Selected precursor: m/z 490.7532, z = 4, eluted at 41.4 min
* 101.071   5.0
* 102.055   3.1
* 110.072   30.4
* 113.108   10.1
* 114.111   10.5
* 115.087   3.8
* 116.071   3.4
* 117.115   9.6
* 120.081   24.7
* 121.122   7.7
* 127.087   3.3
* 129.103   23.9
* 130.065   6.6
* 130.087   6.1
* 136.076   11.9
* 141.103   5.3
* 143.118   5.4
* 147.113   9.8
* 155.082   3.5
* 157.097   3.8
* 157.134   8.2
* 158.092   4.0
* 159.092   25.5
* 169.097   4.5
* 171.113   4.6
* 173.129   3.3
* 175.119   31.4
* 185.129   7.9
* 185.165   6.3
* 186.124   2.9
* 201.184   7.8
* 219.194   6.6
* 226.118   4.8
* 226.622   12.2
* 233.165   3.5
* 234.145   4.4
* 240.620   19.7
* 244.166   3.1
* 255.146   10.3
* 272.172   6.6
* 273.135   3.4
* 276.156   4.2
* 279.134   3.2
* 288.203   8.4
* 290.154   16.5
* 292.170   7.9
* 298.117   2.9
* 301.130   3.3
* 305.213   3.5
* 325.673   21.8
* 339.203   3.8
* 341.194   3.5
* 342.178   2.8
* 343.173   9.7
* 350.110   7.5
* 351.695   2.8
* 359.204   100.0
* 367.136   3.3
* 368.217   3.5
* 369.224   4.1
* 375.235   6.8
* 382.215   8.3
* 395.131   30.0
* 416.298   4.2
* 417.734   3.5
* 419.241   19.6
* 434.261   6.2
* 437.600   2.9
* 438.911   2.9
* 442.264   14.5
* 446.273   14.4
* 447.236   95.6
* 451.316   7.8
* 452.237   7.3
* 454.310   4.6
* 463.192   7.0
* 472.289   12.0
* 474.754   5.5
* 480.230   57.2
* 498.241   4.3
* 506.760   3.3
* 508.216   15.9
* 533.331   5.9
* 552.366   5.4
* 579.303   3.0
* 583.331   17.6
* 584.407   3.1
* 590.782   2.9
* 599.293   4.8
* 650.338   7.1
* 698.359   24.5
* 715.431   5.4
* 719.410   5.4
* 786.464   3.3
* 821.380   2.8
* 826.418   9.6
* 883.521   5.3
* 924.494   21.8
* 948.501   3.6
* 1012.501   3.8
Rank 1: RGEHVALANWQN[+0.9840]HASLR (98%)
Modified residues: deamidation on N12 | Elemental formula: C84H130N30O25 | Cleavages seen: 14 of 16 | Protein match: Translation initiation factor eIF2B subunit delta (EIF2B4, Q9UI10) | Taxon: Homo sapiens | Neutral mass: 1958.984 Da | Order not fixed by the main ion series: R1-E3
Labelled peaks: 101.071 (immonium Q), 102.055 (immonium E), 110.072 (immonium H), 158.092 (y1-17), 159.092 (immonium W), 175.119 (y1), 240.620 (b4^2+), 255.146 (b7^3+), 288.203 (y2), 290.154 (b5^2+), 292.170 (y5^2+), 325.673 (b6^2+), 343.173 (b3), 375.235 (y3), 382.215 (b7^2+), 417.734 (b8^2+), 446.273 (y4), 452.237 (a4), 474.754 (b9^2+), 480.230 (b4), 498.241 (y8-17^2+), 579.303 (b5), 583.331 (y5), 590.782 (y10-17^2+), 599.293 (y10^2+), 650.338 (b6), 698.359 (y6), 826.418 (y7), 948.501 (b9), 1012.501 (y8)

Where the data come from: The sample under study is from Homo sapiens. Experimental condition: material: kidney tissue; method: LC-MS/MS, Q Exactive HF. Digestion enzyme: trypsin. Tandem mass spectra were obtained by HCD.